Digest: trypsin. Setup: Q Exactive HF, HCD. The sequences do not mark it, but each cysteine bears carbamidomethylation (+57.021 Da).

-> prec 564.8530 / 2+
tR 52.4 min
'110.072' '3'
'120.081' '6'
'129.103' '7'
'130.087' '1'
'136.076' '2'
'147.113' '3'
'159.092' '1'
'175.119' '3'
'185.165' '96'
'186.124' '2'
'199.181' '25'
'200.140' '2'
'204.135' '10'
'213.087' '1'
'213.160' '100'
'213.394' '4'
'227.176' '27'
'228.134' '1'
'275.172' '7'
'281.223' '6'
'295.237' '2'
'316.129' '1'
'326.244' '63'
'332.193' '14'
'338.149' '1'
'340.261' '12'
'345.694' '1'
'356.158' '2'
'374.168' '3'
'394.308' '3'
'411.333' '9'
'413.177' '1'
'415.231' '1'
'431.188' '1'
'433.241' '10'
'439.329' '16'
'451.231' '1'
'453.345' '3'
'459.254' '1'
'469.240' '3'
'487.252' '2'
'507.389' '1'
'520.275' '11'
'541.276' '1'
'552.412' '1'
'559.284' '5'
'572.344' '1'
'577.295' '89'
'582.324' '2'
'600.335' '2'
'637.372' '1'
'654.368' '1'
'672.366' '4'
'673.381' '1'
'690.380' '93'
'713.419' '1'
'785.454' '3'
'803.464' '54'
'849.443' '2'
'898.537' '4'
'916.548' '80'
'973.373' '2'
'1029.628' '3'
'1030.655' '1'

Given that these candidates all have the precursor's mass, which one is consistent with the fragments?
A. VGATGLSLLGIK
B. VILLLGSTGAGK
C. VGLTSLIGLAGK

Best fit: B
The matched b and y ions number 3 for A, 16 for B and 4 for C.

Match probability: 99%
Peak identities:
ion	m/z
y1-H2O	129.103
y1-NH3	130.087
y1	147.113
a2	185.165
y2-H2O	186.124
int(IL-CO)	199.181
y2	204.135
b2	213.160
int(IL)	227.176
y3	275.172
b3	326.244
y4	332.193
int(ILL)	340.261
y8++	345.694
a4	411.333
y5-H2O	415.231
y5	433.241
b4	439.329
int(ILLL)	453.345
y6	520.275
b5	552.412
y7-H2O	559.284
y7	577.295
y8-H2O	672.366
y8	690.380
y9-H2O	785.454
y9	803.464
y10-H2O	898.537
y10	916.548
y11	1029.628